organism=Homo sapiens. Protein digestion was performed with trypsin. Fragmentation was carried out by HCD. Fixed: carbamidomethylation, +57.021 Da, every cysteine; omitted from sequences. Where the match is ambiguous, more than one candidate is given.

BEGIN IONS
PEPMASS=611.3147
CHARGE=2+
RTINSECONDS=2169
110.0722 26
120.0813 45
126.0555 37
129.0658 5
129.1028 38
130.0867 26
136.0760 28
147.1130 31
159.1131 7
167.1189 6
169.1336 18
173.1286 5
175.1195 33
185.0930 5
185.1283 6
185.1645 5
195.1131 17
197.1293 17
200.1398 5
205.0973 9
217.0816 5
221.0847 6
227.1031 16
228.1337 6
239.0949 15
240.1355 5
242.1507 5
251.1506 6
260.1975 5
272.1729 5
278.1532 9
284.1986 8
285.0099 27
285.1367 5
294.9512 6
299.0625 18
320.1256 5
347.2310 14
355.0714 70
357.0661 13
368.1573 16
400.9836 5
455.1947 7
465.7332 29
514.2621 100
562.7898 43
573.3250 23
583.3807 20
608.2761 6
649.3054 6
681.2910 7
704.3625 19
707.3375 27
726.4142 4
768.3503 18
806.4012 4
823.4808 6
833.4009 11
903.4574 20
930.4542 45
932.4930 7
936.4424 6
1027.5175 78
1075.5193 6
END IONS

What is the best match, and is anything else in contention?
{"PPPPEMPESLK": "secure"}

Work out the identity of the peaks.
  129.1028 y(1)-H2O
  130.0867 y(1)-NH3
  147.1130 y(1)
  167.1189 a(2)
  195.1131 b(2)
  217.0816 internal ES
  227.1031 internal PE
  260.1975 y(2)
  347.2310 y(3)
  455.1947 internal PPEM
  465.7332 y(8)^2
  514.2621 y(9)^2
  562.7898 y(10)^2
  573.3250 y(5)
  649.3054 b(6)
  681.2910 internal PPEMPE
  704.3625 y(6)
  833.4009 y(7)
  930.4542 y(8)
  1027.5175 y(9)
  1075.5193 b(10)

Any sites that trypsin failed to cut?
No missed sites.

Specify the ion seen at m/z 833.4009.
Ion y(7) is the peak at m/z 833.4009: the last 7 residues (EMPESLK), charge 1+.

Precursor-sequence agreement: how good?
With a calculated m/z of 611.3128, the error comes to +3.1 ppm.